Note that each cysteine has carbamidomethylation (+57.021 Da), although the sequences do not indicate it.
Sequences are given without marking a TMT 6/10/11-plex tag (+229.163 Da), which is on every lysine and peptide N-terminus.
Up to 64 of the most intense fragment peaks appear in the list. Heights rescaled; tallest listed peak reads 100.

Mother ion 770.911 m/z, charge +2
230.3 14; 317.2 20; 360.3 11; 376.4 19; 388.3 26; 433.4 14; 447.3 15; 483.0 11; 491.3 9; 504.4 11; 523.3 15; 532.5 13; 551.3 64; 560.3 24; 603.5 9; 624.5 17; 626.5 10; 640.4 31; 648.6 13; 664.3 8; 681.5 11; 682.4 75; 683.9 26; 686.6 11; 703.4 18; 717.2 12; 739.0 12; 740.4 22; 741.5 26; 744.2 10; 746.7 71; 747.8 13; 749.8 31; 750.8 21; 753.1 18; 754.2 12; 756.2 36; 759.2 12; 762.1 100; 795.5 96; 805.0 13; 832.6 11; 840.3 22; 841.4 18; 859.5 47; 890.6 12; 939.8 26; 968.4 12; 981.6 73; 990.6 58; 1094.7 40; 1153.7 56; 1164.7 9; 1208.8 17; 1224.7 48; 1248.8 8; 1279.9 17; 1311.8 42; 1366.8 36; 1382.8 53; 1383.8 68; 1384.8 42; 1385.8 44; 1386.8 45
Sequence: SAYMLWLNASR - 0.99
Chemical formula: C67[13C]4H110N17[15N]O18S; Theoretical neutral mass: 1539.8071 Da; Bonds covered: 10 of 10; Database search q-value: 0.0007; Taxon: Homo sapiens; Observed mass: 1539.807 Da; Termini: one end was not made by the enzyme; Residues the ladder does not order: none
Matched peaks:
precursor-H2O++: 762.1
b_5: 795.5
b_4: 682.4
b_6: 981.6
b_3: 551.3
y_8: 990.6
y_9: 1153.7
y_10: 1224.7
y_7: 859.5
b_7: 1094.7
b_10: 1366.8
b_2: 388.3
y_5: 560.3
b_1: 317.2
b_8: 1208.8
b_9: 1279.9
a_3: 523.3
y_4: 447.3
a_2: 360.3

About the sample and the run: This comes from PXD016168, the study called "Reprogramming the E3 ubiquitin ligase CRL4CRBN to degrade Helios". The sample analysed here came from Homo sapiens. The sample: run type: fraction series; strain: Jurkat; material: cells; health: T-cell acute lymphoblastic leukemia cell line; time: 4 hours; tmt channels: vehicle (DMSO) x3, ALV1 1 µM, ALV2 1 µM; fraction: 18. Proteins were proteolysed with trypsin. The instrument was Orbitrap Fusion Lumos, and the fragmentation method was CID. Fragments were measured at unit resolution, so match them within 0.5 m/z.